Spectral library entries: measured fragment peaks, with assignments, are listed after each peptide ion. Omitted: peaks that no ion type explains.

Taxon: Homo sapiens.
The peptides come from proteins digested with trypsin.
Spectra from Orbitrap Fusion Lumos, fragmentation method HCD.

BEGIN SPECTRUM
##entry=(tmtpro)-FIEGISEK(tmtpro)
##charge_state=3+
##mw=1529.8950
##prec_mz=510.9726
Peak m/z,norm. int.,label
120.081,17,imm(F)
143.118,53,GI-28 internal
171.113,49,GI internal
173.128,26,IS-28 internal
183.112,13,IS-18 internal
189.087,100,SE-28 internal
199.071,19,SE-18 internal
201.123,30,IS internal
217.082,79,SE internal
226.163,14,y1^2
240.134,29,GIS-18 internal
258.144,24,GIS internal
281.679,81,y2-18^2
305.214,61,tag ion
325.195,20,y3-18^2
334.200,27,y3^2
424.288,41,a1
451.319,955,y1
452.282,278,b1
504.969,20,precursor-18^3
537.372,29,a2
562.351,55,y2-18
565.366,296,b2
580.362,246,y2
649.383,62,y3-18
667.394,651,y3
694.408,216,b3
723.435,14,a4
733.419,19,b4-18
751.430,1000,b4
836.517,65,a5
837.505,23,y5
864.513,126,b5
933.534,42,b6-18
951.545,18,b6
END SPECTRUM
Confidence in the match: secure, 99%

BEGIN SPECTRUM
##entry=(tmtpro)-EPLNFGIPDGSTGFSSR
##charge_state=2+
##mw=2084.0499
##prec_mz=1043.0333
Peak m/z,norm. int.,label
120.080,21,imm(F)
175.118,63,y1
262.150,26,y2
305.214,112,tag ion
325.186,68,PLN internal
349.182,25,y3
406.261,267,a1
434.256,1000,b1
529.277,29,PLNFG internal
531.309,46,b2
553.273,52,y5
616.399,58,a3
644.393,119,b3
654.320,20,y6
730.438,27,a4
741.353,24,y7
758.436,134,b4
780.362,53,y8-18
798.373,875,y8
877.506,34,a5
896.374,23,y9-17
905.504,78,b5
913.401,23,y9
962.525,156,b6
992.446,31,y10-18
993.431,61,y10-17
1010.453,456,y10
1034.525,119,precursor-17^2
1047.615,58,a7
1048.617,69,a7 M+1
1075.608,148,b7
1123.537,33,y11
1124.539,37,y11 M+1
1180.558,149,y12
1181.561,178,y12 M+1
1287.690,62,b9
1288.693,73,b9 M+1
1327.626,80,y13
1424.640,25,y14-17
1425.641,25,y14-17 M+1
1441.667,49,y14
1651.804,146,y16
END SPECTRUM
Confidence in the match: secure, 99%

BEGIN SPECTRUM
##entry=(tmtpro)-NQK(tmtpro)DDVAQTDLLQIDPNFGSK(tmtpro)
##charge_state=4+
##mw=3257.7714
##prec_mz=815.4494
Peak m/z,norm. int.,label
120.081,21,imm(F)
184.108,28,PN-28 internal
200.103,21,AQ internal
212.103,147,PN internal
213.087,16,DP internal
242.150,50,LQ internal
305.214,30,tag ion
327.130,31,DPN internal
330.166,16,TDL internal
345.140,27,QTD internal
357.177,36,QID internal
359.171,58,PNF internal
416.177,24,AQTD internal
419.257,17,b1
451.320,148,y1
468.266,26,y6-18^2
468.759,43,y6-17^2
470.261,16,DLLQ internal
474.198,21,DPNF internal
477.272,253,y6^2
490.312,36,b3^2
534.786,23,y7^2
538.352,143,y2
547.321,15,b2
547.826,73,b4^2
577.362,21,y3-18
595.373,454,y3
605.339,246,b5^2
654.873,331,b6^2
690.392,275,b7^2
742.441,223,y4
754.421,232,b8^2
795.940,19,b9-18^2
804.945,80,b9^2
839.457,22,y5-17
853.452,41,b10-18^2
853.947,47,b10-17^2
856.484,88,y5
862.458,1000,b10^2
909.992,22,b11-18^2
910.490,39,b11-17^2
919.000,684,b11^2
935.523,27,y6-18
936.511,58,y6-17
953.536,449,y6
966.536,20,b12-18^2
967.034,29,b12-17^2
975.542,364,b12^2
1039.571,254,b13^2
1050.551,16,y7-18
1051.539,29,y7-17
1068.562,141,y7
1094.642,23,b4
1096.112,37,b14^2
1144.620,15,b15-18^2
1145.115,29,b15-17^2
1153.625,194,b15^2
1181.646,49,y8
1209.669,30,b5
1308.735,24,b6
1309.715,15,y9
1379.773,26,b7
END SPECTRUM
Confidence in the match: secure, 99%

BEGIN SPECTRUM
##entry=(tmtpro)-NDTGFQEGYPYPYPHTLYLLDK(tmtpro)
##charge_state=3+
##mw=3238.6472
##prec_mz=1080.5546
Peak m/z,norm. int.,label
110.071,47,imm(H)
120.081,113,imm(F)
136.076,334,imm(Y)
207.124,161,PH-28 internal
233.128,517,YP-28 internal
235.119,547,PH internal
239.114,52,HT internal
258.108,99,QE internal
261.123,354,YP internal
276.134,40,FQ internal
305.214,113,tag ion
315.130,65,QEG internal
318.156,80,PHT-18 internal
336.166,112,PHT internal
358.176,90,PYP internal
419.257,160,b1
449.250,80,PHTL internal
451.320,705,y1
495.234,62,PYPH internal
521.240,78,YPYP internal
534.284,410,b2
566.347,467,y2
596.281,38,PYPHT internal
612.313,127,PHTLY internal
635.331,194,b3
644.883,40,y8-18^2
653.889,38,y8^2
679.430,554,y3
692.353,435,b4
693.409,176,y9-18^2
702.414,308,y9^2
725.398,142,PHTLYL internal
792.514,420,y4
811.426,128,a5
832.472,175,y11^2
839.421,542,b5
939.485,45,a6
955.577,515,y5
962.529,127,y13^2
963.031,171,y13^2 M+1
967.480,398,b6
1035.979,75,b15^2
1068.526,49,a7
1068.661,345,y6
1074.885,43,precursor-17^3
1077.995,67,b16-17^2
1086.502,72,b16^2
1096.522,340,b7
1134.036,50,b17-18^2
1136.521,56,b8-17
1143.044,43,b17^2
1143.545,74,b17^2 M+1
1151.698,72,y7-18
1153.542,703,b8
1169.708,416,y7
1224.574,69,b18^2
1225.077,127,b18^2 M+1
1288.611,367,a9
1298.596,47,b9-18
1299.585,76,b9-17
1306.767,132,y8
1316.605,1000,b9
1385.810,54,y9-18
1395.177,47,b21^2
1403.819,435,y9
1548.726,69,a11
1566.882,42,y10
1576.720,226,b11
1663.932,136,y11
1836.835,88,b13
1924.047,73,y13
END SPECTRUM
Confidence in the match: secure, 99%